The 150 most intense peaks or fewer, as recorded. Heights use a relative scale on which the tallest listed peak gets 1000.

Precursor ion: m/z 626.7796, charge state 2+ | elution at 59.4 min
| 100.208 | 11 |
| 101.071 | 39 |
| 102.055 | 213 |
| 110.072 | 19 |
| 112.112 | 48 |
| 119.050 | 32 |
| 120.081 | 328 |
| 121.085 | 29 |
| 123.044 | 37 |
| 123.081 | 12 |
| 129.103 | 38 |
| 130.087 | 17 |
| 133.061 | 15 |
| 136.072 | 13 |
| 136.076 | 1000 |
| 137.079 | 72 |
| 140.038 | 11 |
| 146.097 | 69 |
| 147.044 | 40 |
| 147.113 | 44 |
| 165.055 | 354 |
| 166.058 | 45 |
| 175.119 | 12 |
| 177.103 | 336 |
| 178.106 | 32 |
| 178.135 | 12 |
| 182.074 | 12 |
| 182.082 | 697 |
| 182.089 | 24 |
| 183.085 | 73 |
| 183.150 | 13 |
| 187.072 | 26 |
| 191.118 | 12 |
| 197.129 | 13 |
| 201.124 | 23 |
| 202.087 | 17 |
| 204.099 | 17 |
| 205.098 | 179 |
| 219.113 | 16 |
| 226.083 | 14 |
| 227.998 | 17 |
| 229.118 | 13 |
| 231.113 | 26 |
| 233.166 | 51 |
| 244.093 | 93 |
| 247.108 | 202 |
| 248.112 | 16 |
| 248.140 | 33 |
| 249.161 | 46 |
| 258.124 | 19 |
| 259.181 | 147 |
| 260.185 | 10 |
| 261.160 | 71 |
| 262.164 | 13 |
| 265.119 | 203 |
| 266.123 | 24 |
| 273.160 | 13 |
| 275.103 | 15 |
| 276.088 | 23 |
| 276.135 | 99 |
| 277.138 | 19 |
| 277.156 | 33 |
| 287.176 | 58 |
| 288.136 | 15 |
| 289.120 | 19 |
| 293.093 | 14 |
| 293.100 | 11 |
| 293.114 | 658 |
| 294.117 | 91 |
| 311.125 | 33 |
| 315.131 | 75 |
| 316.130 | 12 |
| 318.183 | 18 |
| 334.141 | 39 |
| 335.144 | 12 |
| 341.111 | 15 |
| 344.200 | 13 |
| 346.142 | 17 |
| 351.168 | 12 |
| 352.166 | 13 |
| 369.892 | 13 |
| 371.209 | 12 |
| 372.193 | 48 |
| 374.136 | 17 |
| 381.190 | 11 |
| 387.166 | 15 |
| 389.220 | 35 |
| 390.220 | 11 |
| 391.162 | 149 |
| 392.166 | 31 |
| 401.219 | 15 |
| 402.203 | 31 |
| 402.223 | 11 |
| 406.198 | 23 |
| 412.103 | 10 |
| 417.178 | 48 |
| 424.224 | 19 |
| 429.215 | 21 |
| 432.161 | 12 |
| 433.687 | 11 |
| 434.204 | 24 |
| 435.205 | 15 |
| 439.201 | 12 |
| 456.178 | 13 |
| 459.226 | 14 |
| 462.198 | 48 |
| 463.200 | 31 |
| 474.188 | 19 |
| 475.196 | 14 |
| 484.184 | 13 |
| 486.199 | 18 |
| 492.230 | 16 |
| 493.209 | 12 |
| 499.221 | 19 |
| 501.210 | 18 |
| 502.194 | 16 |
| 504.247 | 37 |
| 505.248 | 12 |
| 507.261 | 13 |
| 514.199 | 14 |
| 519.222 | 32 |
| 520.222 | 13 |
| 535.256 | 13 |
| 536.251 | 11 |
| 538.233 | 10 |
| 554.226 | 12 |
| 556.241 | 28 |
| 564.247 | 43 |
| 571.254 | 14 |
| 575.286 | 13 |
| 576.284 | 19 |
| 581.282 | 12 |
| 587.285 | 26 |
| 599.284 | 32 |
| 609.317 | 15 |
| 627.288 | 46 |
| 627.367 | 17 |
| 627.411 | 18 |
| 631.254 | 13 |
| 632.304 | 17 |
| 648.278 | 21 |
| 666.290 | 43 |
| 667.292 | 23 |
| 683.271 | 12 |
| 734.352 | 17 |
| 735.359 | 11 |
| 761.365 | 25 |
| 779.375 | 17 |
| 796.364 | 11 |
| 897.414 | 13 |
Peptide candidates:
1. GFADQFLYEY: 99%
Monoisotopic mass: 1251.5448 Da; Intensity explained: 65%; Bonds covered: 8 of 9; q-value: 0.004; Protein match: Vitamin D-binding protein (Gc, P21614); Residues: 154-163; Protein's organism: Mus musculus; Measured neutral mass: 1251.545 Da; Peptide ends: one end was not made by the enzyme; Stretches of unproven order: G1-F2
Peak identities: 182.082 [y1], 311.125 [y2], 474.188 [y3], 205.098 [b2], 276.135 [b3], 391.162 [b4], 519.222 [b5], 666.290 [b6], 779.375 [b7], 293.114 [y2-H2O], 456.178 [y3-H2O], 258.124 [b3-H2O], 501.210 [b5-H2O], 502.194 [b5-NH3], 648.278 [b6-H2O], 761.365 [b7-H2O], 177.103 [a2], 248.140 [a3], 187.072 [int(AD)], 191.118 [int(FA-CO)], 219.113 [int(FA)], 233.166 [int(FL-CO)], 244.093 [int(DQ)], 249.161 [int(LY-CO)], 261.160 [int(FL)], 277.156 [int(LY)], 315.131 [int(ADQ)], 334.141 [int(FAD)], 389.220 [int(QFL)], 406.198 [int(LYE)], 424.224 [int(FLY)], 462.198 [int(FADQ)], 504.247 [int(DQFL)], 101.071 [imm. Q], 102.055 [imm. E], 120.081 [imm. F], 136.076 [imm. Y], 121.085 [imm. F+i], 137.079 [imm. Y+i], 178.106 [a2+i], 183.085 [y1+i], 262.164 [int(FL)+i], 277.138 [b3+i], 294.117 [y2-H2O+i], 335.144 [int(FAD)+i], 390.220 [int(QFL)+i], 392.166 [b4+i], 463.200 [int(FADQ)+i], 505.248 [int(DQFL)+i], 520.222 [b5+i], 667.292 [b6+i]

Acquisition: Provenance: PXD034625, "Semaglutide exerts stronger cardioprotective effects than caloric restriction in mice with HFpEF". The sample was obtained from Mus musculus. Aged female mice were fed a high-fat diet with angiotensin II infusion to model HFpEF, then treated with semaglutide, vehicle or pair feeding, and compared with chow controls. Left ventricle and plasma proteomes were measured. The digestion used trypsin. Fragmentation: HCD.